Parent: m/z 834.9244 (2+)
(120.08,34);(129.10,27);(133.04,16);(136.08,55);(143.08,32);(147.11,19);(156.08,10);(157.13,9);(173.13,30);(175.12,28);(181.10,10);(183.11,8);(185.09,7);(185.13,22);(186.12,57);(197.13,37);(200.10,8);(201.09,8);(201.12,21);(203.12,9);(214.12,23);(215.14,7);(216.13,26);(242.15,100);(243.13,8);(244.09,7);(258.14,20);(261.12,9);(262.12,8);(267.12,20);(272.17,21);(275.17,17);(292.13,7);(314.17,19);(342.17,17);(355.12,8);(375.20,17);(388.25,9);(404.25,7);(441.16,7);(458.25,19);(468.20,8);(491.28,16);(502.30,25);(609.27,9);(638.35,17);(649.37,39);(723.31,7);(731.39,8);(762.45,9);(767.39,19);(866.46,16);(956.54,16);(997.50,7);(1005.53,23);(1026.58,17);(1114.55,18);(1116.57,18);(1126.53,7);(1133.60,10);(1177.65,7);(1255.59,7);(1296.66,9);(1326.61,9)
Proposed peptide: AAVMYQNELFNLQK
Posterior probability: 0.99
Chemical formula: C75H117N19O22S
Calculated monoisotopic mass: 1667.8341 Da
Precursor mass error: +0.1 ppm
Backbone bonds with an ion: 11 of 13
From protein: Ras GTPase-activating-like protein IQGAP2 (Iqgap2, Q3UQ44)
Location: 340-353
Peptide ends: one end was not made by the enzyme
Stretches of unproven order: N7-E8
Peak labels:
(120.08,34) (immonium F);(129.10,27) (y1-H2O);(133.04,16) (?);(136.08,55) (immonium Y);(143.08,32) (b2);(147.11,19) (y1);(156.08,10) (?);(157.13,9) (?);(173.13,30) (?);(175.12,28) (?);(181.10,10) (?);(183.11,8) (?);(185.09,7) (?);(185.13,22) (?);(186.12,57) (?);(197.13,37) (?);(200.10,8) (?);(201.09,8) (?);(201.12,21) (?);(203.12,9) (?);(214.12,23) (?);(215.14,7) (?);(216.13,26) (?);(242.15,100) (b3);(243.13,8) (?);(244.09,7) (?);(258.14,20) (y2-NH3);(261.12,9) (?);(262.12,8) (?);(267.12,20) (?);(272.17,21) (?);(275.17,17) (y2);(292.13,7) (?);(314.17,19) (?);(342.17,17) (?);(355.12,8) (?);(375.20,17) (int LFN);(388.25,9) (y3);(404.25,7) (?);(441.16,7) (?);(458.25,19) (?);(468.20,8) (?);(491.28,16) (?);(502.30,25) (y4);(609.27,9) (?);(638.35,17) (?);(649.37,39) (y5);(723.31,7) (?);(731.39,8) (?);(762.45,9) (y6);(767.39,19) (?);(866.46,16) (?);(956.54,16) (?);(997.50,7) (?);(1005.53,23) (y8);(1026.58,17) (?);(1114.55,18) (?);(1116.57,18) (y9-NH3);(1126.53,7) (?);(1133.60,10) (y9);(1177.65,7) (?);(1255.59,7) (?);(1296.66,9) (y10);(1326.61,9) (?)

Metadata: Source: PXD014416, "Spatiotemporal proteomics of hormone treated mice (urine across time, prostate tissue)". The biological source of the sample is Mus musculus. Sample conditions: material: prostate; treatment: untreated; time: 8 weeks. Peptides were generated by digestion with trypsin. Run on Q Exactive, fragmented with HCD.